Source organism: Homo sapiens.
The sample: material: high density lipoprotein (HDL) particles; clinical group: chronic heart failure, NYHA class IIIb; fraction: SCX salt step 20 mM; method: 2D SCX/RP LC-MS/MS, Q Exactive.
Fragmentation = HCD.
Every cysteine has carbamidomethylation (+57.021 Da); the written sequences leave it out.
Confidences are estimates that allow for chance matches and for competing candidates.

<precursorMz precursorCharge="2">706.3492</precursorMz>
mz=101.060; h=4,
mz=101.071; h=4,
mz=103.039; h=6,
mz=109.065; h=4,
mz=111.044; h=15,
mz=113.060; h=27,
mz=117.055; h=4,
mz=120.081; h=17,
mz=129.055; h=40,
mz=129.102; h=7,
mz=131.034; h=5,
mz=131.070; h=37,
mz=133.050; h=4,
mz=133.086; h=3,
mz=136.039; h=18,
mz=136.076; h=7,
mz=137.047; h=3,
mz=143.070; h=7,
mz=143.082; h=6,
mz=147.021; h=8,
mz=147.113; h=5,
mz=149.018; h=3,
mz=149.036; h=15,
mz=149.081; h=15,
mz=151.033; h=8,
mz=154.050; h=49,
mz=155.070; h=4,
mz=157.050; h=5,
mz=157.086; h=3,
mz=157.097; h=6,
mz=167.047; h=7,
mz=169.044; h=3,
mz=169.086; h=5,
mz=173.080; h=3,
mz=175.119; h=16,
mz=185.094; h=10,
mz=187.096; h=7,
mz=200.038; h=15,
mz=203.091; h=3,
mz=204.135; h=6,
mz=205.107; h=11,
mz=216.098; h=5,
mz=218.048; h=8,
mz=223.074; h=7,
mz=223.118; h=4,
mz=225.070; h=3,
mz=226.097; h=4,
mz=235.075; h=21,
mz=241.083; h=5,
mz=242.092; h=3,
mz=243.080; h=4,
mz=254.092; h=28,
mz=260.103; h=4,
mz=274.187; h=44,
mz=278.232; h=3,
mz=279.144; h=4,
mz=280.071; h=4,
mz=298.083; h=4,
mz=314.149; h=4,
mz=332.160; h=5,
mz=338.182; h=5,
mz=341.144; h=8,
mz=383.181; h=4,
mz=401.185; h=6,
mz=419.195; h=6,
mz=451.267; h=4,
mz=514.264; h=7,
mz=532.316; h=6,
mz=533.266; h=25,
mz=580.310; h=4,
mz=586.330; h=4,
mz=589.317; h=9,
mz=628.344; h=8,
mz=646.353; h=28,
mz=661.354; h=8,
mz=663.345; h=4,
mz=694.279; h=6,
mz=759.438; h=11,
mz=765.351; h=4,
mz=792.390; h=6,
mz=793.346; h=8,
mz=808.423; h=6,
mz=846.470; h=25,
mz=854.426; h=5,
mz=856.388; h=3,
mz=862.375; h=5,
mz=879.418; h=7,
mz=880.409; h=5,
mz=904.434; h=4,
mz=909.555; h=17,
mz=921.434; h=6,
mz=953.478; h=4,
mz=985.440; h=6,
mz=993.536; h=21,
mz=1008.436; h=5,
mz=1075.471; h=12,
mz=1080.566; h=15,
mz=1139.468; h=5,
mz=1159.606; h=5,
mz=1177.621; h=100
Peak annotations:
175.12,y1 +R
274.19,y2 +V
533.27,y5 +GSD
646.35,y6 +L
759.44,y7 +I
846.47,y8 +S
993.54,y9 +F
1080.57,y10 +S
1177.62,y11 +P
589.32,y11^2+
235.08,b2 +SM[Oxidation]
879.42,b8
628.34,y6-H2O
1159.61,y11-H2O
580.31,y11-H2O^2+
314.15,internal PSF-H2O
332.16,internal PSF
419.20,internal PSFS
120.08,F immonium
Peptide matches:
1. SM[Oxidation]PSFSILGSDVR 99%
PTMs: oxidation on M2; Calculated monoisotopic mass: 1410.6813 Da; Error: +1.8 ppm; Matched intensity: 36%; Protein match: Apolipoprotein B-100 (APOB, P04114); Residues: 3279-3291; Measured neutral mass: 1410.684 Da